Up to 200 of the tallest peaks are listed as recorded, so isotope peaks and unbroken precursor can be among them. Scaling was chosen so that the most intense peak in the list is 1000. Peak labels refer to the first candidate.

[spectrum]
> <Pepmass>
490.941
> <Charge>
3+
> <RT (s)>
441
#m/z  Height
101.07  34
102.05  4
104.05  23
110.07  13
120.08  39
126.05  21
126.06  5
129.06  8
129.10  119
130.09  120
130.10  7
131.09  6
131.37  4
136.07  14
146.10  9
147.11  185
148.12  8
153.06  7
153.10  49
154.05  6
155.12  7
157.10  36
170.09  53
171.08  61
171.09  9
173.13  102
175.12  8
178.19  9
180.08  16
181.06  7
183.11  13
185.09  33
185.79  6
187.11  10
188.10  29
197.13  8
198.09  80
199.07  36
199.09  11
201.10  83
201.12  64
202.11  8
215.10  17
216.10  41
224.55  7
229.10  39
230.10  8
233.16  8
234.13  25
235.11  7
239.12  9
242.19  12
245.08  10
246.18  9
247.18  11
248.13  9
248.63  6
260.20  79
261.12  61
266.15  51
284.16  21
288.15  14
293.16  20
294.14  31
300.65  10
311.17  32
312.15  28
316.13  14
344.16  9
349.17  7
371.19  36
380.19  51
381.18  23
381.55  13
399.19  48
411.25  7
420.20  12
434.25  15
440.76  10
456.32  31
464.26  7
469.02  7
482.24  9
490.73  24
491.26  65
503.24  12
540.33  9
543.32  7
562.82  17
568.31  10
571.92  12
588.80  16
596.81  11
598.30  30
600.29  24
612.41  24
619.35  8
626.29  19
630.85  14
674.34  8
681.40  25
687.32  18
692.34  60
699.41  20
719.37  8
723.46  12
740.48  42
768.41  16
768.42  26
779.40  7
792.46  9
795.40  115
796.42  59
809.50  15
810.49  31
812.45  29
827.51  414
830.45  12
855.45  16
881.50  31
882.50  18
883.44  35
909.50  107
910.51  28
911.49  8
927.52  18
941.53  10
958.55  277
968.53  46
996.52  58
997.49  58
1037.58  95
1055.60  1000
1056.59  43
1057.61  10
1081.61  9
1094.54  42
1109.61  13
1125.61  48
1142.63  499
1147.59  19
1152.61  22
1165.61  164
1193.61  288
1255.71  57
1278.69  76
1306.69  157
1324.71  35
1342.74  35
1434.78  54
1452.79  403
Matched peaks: y1+ +K 147.11 | y2+ +L 260.20 | y4+ +PV 456.32 | y5+ +R 612.41 | y6+ +Q 740.48 | y7+ +S 827.51 | y8+ +M 958.55 | y9+ +P 1055.60 | y10+ +S 1142.63 | y10+++ 381.55 | y11+ +L 1255.71 | y12+ +S 1342.74 | b2+ +QS 216.10 | b12+ 1324.71 | y1-H2O+ 129.10 | y1-NH3+ 130.09 | y2-H2O+ 242.19 | y7-H2O+ 809.50 | y7-NH3+ 810.49 | y9-H2O+ 1037.58 | y10-NH3+ 1125.61 | y10-H2O++ 562.82 | y11-H2O++ 619.35 | b2-H2O+ 198.09 | b2-NH3+ 199.07 | b3-H2O+ 311.17 | b3-NH3+ 312.15 | b4-NH3+ 399.19 | b6-H2O+ 626.29 | b9-H2O+ 997.49 | b10-H2O+ 1094.54 | b11-H2O+ 1193.61 | b12-H2O+ 1306.69 | a1+ 101.07 | a2+ 188.10 | internal SP-CO 157.10 | internal SL-CO 173.13 | internal SL-H2O 183.11 | internal SP 185.09 | internal PV 197.13 | internal PM-CO 201.10 | internal SL 201.12 | internal PM 229.10 | internal SLS 288.15 | internal SPM 316.13 | internal MSQR 503.24 | internal PMSQR 600.29 | Imm-M 104.05 | y1-NH3+ 13C 131.09 | y1+ 13C 148.12 | b2-H2O+ 13C 199.09 | internal PM-CO 13C 202.11 | internal PM 13C 230.10
Likeliest peptide: QSLSPMSQRPVLK [firm, 99%]
PTMs: none
Calculated mass: 1469.8024 Da
Explained intensity: 63%
Backbone bonds with an ion: 11 of 12
Order not fixed by the main ion series: P10-V11

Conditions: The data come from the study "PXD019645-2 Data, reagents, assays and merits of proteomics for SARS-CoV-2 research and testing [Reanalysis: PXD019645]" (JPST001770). Protease: trypsin. MS used: Orbitrap Fusion Lumos.